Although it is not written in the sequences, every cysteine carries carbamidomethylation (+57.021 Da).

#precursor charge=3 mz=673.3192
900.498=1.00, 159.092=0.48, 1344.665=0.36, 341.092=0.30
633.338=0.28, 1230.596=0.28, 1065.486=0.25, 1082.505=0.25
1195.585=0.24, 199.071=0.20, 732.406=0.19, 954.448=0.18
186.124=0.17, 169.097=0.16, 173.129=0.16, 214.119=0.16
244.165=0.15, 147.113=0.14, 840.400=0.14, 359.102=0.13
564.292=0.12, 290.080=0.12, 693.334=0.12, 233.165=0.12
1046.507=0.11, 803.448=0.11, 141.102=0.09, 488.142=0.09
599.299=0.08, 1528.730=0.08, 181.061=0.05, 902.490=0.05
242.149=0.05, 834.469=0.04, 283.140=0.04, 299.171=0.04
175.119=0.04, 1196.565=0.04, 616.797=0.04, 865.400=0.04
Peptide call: NVVNCGGCWAPAVGAMAGVK
Match confidence: fairly high, 90%
Modified residues: only the fixed ones
Calculated monoisotopic mass: 2016.9332 Da
Error: +1.3 ppm
Share of listed intensity explained: 38%
Protein: Sarcosine dehydrogenase, mitochondrial (NEMVEDRAFT_v1g174872, A7SVT6)
Position in protein: 260-279
Species: Nematostella vectensis
Neutral mass: 2016.936 Da
Order not shown by the fragments: N1-V2, V3-A10, G14-V19
Interpreted peaks:
147.113: y1+
159.092: imm. W
186.124: a2+
214.119: b2+
299.171: internal AVGA
633.338: y7+
732.406: y8+
803.448: y9+
900.498: y10+

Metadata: Species of origin: Nematostella vectensis. Digestion protease: trypsin. Data acquired on Q Exactive. Processing: isotope clusters collapsed and converted to charge 1; other peaks left as measured.